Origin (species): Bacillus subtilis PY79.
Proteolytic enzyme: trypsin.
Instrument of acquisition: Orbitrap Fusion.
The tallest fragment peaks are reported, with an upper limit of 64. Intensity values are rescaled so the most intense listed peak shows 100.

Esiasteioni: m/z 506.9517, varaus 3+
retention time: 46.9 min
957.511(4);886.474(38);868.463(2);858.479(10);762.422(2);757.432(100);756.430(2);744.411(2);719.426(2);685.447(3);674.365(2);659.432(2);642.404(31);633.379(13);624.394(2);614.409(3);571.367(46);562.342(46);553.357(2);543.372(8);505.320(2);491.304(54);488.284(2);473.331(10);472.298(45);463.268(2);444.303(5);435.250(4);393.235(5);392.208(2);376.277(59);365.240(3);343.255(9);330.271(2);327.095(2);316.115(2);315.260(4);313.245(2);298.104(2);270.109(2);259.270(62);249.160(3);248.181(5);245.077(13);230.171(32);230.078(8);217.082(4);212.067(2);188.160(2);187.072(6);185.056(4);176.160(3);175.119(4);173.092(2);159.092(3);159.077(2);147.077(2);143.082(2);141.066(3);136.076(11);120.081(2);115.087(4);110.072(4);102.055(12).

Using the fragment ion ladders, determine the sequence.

The 3+ precursor ion, m/z 506.9517, has neutral mass 1517.833 Da.

With water plus a proton (19.018) as the starting point, the y ladder from the C-terminus reads:
y1 376.277: +357.259 = K(+229.16)
y2 491.304: +115.027 = D
y3 562.342: +71.038 = A
y4 633.379: +71.037 = A
y5 762.422: +129.043 = E
Mass difference, last y ion to MH+: 756.42 = an unassigned stretch

b series, N-terminal end first, starting from the mass of a proton (1.007):
b1 343.255: +342.248 = L/I with the terminal +229.16
b2 472.298: +129.043 = E
b3 571.367: +99.069 = V
b4 642.404: +71.037 = A
b5 757.432: +115.028 = D
b6 886.474: +129.042 = E
b7 957.511: +71.037 = A
Last b ion to whole peptide (MH+, less water): 543.32 = a mass that would fit K(+229.16) + W

The matching sequence is (tmt)-LEVADEAADK(tmt), which has a calculated mass of 1517.834 Da. Note that the steps do not separate L from I.

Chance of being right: 99%
Annotated peaks: [(757.432, "b5"), (376.277, "y1"), (491.304, "y2"), (571.367, "b3"), (562.342, "y3"), (472.298, "b2"), (886.474, "b6"), (230.171, "cleaved tag"), (642.404, "b4"), (245.077, "internal DE"), (633.379, "y4"), (102.055, "imm. E"), (858.479, "a6"), (343.255, "b1"), (543.372, "a3"), (187.072, "internal AD"), (444.303, "a2"), (115.087, "internal AA-CO"), (957.511, "b7"), (315.260, "a1"), (217.082, "internal DE-CO"), (614.409, "a4"), (744.411, "y5-H2O"), (868.463, "b6-H2O"), (553.357, "b3-H2O"), (316.115, "internal ADE"), (143.082, "internal AA"), (624.394, "b4-H2O"), (159.077, "internal AD-CO"), (762.422, "y5"), (298.104, "internal ADE-H2O")]